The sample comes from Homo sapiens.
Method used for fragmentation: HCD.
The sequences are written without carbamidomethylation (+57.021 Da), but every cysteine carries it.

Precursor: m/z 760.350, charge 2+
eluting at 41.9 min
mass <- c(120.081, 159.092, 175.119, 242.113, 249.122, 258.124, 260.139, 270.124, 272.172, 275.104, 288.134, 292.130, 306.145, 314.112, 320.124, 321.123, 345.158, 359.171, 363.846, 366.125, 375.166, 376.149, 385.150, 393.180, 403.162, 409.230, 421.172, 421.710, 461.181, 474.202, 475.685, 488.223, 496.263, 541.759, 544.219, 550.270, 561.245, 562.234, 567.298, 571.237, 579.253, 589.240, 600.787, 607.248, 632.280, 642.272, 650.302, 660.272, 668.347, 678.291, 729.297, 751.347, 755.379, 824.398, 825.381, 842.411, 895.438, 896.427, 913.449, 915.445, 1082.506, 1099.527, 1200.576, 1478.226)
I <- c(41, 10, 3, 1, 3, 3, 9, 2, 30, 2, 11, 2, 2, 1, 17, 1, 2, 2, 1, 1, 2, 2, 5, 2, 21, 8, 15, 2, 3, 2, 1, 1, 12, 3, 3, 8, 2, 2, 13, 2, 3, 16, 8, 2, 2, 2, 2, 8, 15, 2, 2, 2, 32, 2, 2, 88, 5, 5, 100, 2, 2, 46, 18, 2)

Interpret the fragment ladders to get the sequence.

Precursor record: m/z 760.350 | charge 2+ | neutral mass 1518.685 Da.

y ladder from the C-terminus, baseline water + proton = 19.018:
y1 175.119: +156.101 = R
y2 272.172: +97.053 = P
y3 409.230: +137.058 = H
y4 496.263: +87.033 = S
y5 567.298: +71.035 = A
y6 668.347: +101.049 = T
y7 755.379: +87.032 = S
y8 842.411: +87.032 = S
y9 913.449: +71.038 = A
y10 1099.527: +186.078 = W
y11 1200.576: +101.049 = T
End of the y ladder to MH+: 319.12 = a stretch that the mass alone does not identify

b ladder (N-terminus first), start = proton (1.007):
b? 320.124: +319.117 = a stretch that the mass alone does not identify
b? 421.172: +101.048 = T
b? 607.248: +186.076 = W
b? 678.291: +71.043 = A

Combined: [319.117]TWASSTASHPR. These steps give only the mass of each gap.

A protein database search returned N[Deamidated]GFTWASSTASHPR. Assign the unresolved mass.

319.117: N[Deamidated]GF, 319.117 by calculation
Peptide mass: 1518.685 Da (calculated).

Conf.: high, 99%
Fragment ions: 175.119 y1+, 272.172 y2+, 409.230 y3+, 496.263 y4+, 567.298 y5+, 668.347 y6+, 755.379 y7+, 842.411 y8+, 421.710 y8++, 913.449 y9+, 1099.527 y10+, 550.270 y10++, 1200.576 y11+, 600.787 y11++, 320.124 b3+, 421.172 b4+, 607.248 b5+, 678.291 b6+, 824.398 y8-H2O+, 825.381 y8-NH3+, 895.438 y9-H2O+, 896.427 y9-NH3+, 1082.506 y10-NH3+, 541.759 y10-NH3++, 403.162 b4-H2O+, 589.240 b5-H2O+, 660.272 b6-H2O+, 292.130 a3+, 579.253 a5+, 751.347 precursor-H2O++, 249.122 internal FT, 258.124 internal WA, 260.139 internal TW-CO, 270.124 internal TW-H2O, 288.134 internal TW, 306.145 internal GFT, 345.158 internal WAS, 359.171 internal TWA, 120.081 imm(F), 159.092 imm(W)